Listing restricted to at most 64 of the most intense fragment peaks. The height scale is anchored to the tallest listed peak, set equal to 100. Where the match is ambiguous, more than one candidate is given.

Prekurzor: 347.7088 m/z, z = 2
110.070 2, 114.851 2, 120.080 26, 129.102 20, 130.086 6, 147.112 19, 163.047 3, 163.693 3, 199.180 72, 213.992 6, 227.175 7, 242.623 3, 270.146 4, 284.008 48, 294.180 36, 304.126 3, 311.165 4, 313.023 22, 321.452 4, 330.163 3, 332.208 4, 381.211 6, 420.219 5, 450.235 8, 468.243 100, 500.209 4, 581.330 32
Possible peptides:
* IISSFK (moderate, 70%)
* LLSSFK (very low, 15%)
* ILSSFK (very low, 15%)
These differ only by I and L, which have the same mass.
Explained peaks under the best match:
110.070 2 ?, 114.851 2 ?, 120.080 26 immonium F, 129.102 20 y1-H2O, 130.086 6 y1-NH3, 147.112 19 y1, 163.047 3 ?, 163.693 3 ?, 199.180 72 a2, 213.992 6 ?, 227.175 7 b2, 242.623 3 ?, 270.146 4 ?, 284.008 48 ?, 294.180 36 y2, 304.126 3 ?, 311.165 4 ?, 313.023 22 ?, 321.452 4 ?, 330.163 3 ?, 332.208 4 ?, 381.211 6 y3, 420.219 5 ?, 450.235 8 y4-H2O, 468.243 100 y4, 500.209 4 ?, 581.330 32 y5

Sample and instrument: Source organism: Homo sapiens. The protease used was trypsin. Fragmentation used: HCD.